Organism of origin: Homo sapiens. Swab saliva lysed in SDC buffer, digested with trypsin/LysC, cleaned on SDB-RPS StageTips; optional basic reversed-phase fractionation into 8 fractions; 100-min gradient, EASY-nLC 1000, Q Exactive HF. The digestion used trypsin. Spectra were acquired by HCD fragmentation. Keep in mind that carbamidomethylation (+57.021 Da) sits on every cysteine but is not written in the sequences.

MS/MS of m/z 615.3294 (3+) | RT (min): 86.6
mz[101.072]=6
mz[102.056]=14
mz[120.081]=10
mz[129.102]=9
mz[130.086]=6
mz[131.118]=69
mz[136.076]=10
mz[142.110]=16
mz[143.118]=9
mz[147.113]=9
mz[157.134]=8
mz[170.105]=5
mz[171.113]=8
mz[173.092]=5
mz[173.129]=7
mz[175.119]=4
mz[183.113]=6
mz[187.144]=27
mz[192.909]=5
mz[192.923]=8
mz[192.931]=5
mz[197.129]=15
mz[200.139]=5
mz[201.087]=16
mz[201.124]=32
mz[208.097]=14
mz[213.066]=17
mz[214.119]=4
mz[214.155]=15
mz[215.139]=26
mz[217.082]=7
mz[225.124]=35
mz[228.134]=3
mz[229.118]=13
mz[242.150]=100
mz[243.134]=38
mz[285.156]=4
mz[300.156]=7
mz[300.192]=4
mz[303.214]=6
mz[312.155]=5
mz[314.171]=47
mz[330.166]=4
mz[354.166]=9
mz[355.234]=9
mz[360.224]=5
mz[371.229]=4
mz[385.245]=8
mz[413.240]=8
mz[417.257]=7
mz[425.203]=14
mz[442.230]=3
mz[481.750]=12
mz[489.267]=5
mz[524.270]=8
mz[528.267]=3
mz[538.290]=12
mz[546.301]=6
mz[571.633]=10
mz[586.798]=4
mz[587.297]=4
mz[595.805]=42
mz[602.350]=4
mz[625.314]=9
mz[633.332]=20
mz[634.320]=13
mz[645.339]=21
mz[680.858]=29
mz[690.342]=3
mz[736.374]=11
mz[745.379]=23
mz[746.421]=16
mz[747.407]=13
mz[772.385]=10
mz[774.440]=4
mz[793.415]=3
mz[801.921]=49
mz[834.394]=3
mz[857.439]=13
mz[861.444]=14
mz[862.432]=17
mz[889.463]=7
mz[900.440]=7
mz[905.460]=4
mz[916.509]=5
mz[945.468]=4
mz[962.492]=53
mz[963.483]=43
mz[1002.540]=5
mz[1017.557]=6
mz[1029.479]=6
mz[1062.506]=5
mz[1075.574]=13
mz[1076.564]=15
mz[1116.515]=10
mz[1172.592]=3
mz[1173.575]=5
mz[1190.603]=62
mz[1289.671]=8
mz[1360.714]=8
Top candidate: LQLEAVN(+0.98)ITDLSENRK, 99%
Mods: deamidation on N7
Elemental formula: C78H134N22O29
Theoretical neutral mass: 1842.9687 Da
Precursor error: -1.3 ppm
Matched intensity: 68%
Measured neutral mass: 1842.966 Da
Order not shown by the fragments: L1-Q2
Assignments: Q immonium 101.072, E immonium 102.056, y1-H2O 129.102, y1-NH3 130.086, internal AV-CO 143.118, y1 147.113, internal AV 171.113, internal EA-CO 173.092, internal LS-CO 173.129, internal LS-H2O 183.113, internal IT-CO 187.144, internal IT-H2O 197.129, internal EA 201.087, internal LS 201.124, a2 214.155, internal IT 215.139, internal TD 217.082, b2-NH3 225.124, internal N(+0.98)I 229.118, b2 242.150, internal LE 243.134, internal EAV 300.156, y2 303.214, internal N(+0.98)IT-H2O 312.155, internal LEA 314.171, internal N(+0.98)IT 330.166, b3 355.234, internal LEAV 413.240, y3 417.257, internal QLEA 442.230, y8++ 481.750, y9++ 538.290, y4 546.301, y10-H2O++ 586.798, y10-NH3++ 587.297, y10++ 595.805, y5 633.332, y11++ 645.339, y12++ 680.858, y13-H2O++ 736.374, y13++ 745.379, y6 746.421, y14-NH3++ 793.415, y14++ 801.921, y15-NH3++ 857.439, y7 861.444, y8-NH3 945.468, y8 962.492, y9 1075.574, y10-H2O 1172.592, y10-NH3 1173.575, y10 1190.603, y11 1289.671, y12 1360.714